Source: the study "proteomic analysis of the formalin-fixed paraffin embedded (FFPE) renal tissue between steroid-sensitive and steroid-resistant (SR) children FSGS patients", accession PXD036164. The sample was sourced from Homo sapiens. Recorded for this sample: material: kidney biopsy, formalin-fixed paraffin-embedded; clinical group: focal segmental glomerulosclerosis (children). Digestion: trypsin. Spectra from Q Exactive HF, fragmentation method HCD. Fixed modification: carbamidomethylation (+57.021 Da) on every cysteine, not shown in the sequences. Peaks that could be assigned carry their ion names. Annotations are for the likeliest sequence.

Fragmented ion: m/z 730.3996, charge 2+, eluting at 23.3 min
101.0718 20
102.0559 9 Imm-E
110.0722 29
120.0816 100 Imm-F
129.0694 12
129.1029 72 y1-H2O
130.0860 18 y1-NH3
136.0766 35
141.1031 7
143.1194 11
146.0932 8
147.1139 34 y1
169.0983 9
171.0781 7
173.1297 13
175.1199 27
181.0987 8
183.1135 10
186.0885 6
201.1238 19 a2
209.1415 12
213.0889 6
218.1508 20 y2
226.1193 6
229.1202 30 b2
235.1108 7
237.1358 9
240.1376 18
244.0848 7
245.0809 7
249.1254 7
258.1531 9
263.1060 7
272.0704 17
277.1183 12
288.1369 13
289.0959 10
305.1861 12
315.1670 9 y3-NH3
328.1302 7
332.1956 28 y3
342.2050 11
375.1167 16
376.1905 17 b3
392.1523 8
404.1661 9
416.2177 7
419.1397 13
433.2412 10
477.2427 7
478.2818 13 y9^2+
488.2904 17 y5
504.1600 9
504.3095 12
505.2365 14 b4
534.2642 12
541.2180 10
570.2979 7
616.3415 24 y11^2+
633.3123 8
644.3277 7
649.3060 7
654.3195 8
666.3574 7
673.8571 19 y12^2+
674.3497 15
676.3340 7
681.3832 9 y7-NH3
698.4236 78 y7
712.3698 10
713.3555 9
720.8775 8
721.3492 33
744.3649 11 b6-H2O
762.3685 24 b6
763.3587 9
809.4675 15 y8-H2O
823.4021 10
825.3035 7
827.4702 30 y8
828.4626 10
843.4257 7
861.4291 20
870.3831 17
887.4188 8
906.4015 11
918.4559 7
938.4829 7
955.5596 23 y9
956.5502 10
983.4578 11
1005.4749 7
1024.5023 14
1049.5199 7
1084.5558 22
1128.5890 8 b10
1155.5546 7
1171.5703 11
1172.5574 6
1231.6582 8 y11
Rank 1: IDFEKEPLGVNAK (confidence 99%)
Modified residues: none
Formula: C66H106N16O21
Explained intensity: 44%
Bonds covered: 10 of 12
Protein: Cytoplasmic aconitate hydratase (ACO1, P21399)
Taxon: Homo sapiens
Order not shown by the fragments: P7-L8, G9-V10
Likely interfering peptide: QCFYEDIAQGTK/2 at m/z 730.34, with b2 289.0959, y3 305.1861, y4 433.2412, y9 1024.5023, y10 1171.5703